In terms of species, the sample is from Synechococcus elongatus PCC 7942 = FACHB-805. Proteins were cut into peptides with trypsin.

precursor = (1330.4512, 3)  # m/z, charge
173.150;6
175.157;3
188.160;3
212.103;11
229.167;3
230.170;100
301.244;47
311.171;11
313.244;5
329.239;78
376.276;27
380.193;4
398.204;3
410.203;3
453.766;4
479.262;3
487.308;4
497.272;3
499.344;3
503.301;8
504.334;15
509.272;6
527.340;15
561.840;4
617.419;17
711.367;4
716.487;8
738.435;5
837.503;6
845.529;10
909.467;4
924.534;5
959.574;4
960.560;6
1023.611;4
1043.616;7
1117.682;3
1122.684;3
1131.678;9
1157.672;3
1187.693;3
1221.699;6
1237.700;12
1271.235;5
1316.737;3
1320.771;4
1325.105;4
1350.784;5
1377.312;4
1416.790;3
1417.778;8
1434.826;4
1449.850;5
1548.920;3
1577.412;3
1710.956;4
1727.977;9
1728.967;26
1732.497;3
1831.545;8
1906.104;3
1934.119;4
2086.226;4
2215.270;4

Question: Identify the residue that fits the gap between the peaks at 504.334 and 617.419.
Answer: Delta = 113.085; match: leucine or isoleucine (L/I) (residue mass 113.084).

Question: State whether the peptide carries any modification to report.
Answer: Yes, modified as follows: a TMT 6/10/11-plex tag on the N-terminus, a TMT 6/10/11-plex tag on K17 and a TMT 6/10/11-plex tag on K30.

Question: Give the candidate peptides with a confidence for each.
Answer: [TMT6plex]-VPTPNVSVVDLVVQVEK[TMT6plex]PTITEQVNEVLQK[TMT6plex]
Confidence: very high

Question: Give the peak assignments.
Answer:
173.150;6 [n/a]
175.157;3 [n/a]
188.160;3 [n/a]
212.103;11 [int PN]
229.167;3 [n/a]
230.170;100 [tag ion]
301.244;47 [a_1+]
311.171;11 [int PNV]
313.244;5 [n/a]
329.239;78 [b_1+]
376.276;27 [y_1+]
380.193;4 [n/a]
398.204;3 [int PNVS]
410.203;3 [int PTPN]
453.766;4 [n/a]
479.262;3 [n/a]
487.308;4 [y_2-NH3+]
497.272;3 [int PNVSV]
499.344;3 [a_3+]
503.301;8 [n/a]
504.334;15 [y_2+]
509.272;6 [int PTPNV]
527.340;15 [b_3+]
561.840;4 [n/a]
617.419;17 [y_3+]
711.367;4 [n/a]
716.487;8 [y_4+]
738.435;5 [b_5+]
837.503;6 [b_6+]
845.529;10 [y_5+]
909.467;4 [n/a]
924.534;5 [b_7+]
959.574;4 [y_6+]
960.560;6 [n/a]
1023.611;4 [b_8+]
1043.616;7 [n/a]
1117.682;3 [n/a]
1122.684;3 [n/a]
1131.678;9 [b_17++]
1157.672;3 [n/a]
1187.693;3 [n/a]
1221.699;6 [n/a]
1237.700;12 [b_10+]
1271.235;5 [n/a]
1316.737;3 [n/a]
1320.771;4 [n/a]
1325.105;4 [n/a]
1350.784;5 [b_11+]
1377.312;4 [n/a]
1416.790;3 [y_10+]
1417.778;8 [n/a]
1434.826;4 [n/a]
1449.850;5 [b_12+]
1548.920;3 [b_13+]
1577.412;3 [n/a]
1710.956;4 [y_13-NH3+]
1727.977;9 [y_13+]
1728.967;26 [n/a]
1732.497;3 [n/a]
1831.545;8 [n/a]
1906.104;3 [n/a]
1934.119;4 [n/a]
2086.226;4 [n/a]
2215.270;4 [n/a]

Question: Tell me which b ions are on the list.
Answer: b1, b3, b5, b6, b7, b8, b10, b11, b12, b13 and b17.

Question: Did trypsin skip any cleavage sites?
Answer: None.

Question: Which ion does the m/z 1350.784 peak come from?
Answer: Peak m/z 1350.784 -> b_11+: the first 11 residues (VPTPNVSVVDL), charge 1+.

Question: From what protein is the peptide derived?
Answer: Glyceraldehyde-3-phosphate dehydrogenase (gap2, Q9R6W2), residues 237 to 266; number of other genes with the same peptide: 1.